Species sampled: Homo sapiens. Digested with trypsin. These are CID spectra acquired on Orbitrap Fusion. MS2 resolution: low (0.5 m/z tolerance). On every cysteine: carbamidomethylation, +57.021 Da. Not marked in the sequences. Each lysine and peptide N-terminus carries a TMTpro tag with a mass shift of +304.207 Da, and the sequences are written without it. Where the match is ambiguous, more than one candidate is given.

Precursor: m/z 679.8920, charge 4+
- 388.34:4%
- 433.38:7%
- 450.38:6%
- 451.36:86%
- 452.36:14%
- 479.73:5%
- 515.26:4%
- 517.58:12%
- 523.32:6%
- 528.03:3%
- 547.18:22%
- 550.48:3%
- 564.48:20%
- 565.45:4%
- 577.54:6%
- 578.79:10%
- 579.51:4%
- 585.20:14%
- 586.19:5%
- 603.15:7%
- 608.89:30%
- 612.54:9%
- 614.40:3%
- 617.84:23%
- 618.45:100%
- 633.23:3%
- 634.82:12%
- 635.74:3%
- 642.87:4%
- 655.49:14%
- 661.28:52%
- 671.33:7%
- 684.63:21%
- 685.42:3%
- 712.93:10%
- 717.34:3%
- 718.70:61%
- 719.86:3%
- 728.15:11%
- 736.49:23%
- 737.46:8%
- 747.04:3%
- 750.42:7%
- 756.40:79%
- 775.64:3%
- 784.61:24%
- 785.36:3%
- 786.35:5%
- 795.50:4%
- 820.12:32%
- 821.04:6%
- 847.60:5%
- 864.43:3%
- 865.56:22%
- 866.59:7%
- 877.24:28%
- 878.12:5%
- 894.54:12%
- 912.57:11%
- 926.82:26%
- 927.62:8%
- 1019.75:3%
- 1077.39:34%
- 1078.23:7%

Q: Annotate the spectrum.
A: 451.36 (y1+ +K); 564.48 (y2+ +L); 736.49 (y4+ +GD); 865.56 (y5+ +E); 634.82 (b6++); 684.63 (b7++ +V); 728.15 (b8++ +S); 784.61 (b9++ +L); 820.12 (b10++ +A); 877.24 (b11++ +N); 926.82 (b12++ +V); 1019.75 (b14++ +EG); 1077.39 (b15++ +D); 847.60 (y5-H2O+); 452.36 (y1+ isotope); 565.45 (y2+ isotope); 737.46 (y4+ isotope); 866.59 (y5+ isotope)

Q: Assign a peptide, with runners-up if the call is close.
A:
  MKGEVDVSLANVEGDLK | 99%

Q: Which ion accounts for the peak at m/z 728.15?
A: The peak at m/z 728.15 is assigned to b8++, which represents the first 8 residues (MKGEVDVS), charge 2+.

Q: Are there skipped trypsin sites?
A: 1; cleavage was missed after K2.

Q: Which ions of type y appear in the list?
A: y1, y2, y4 and y5.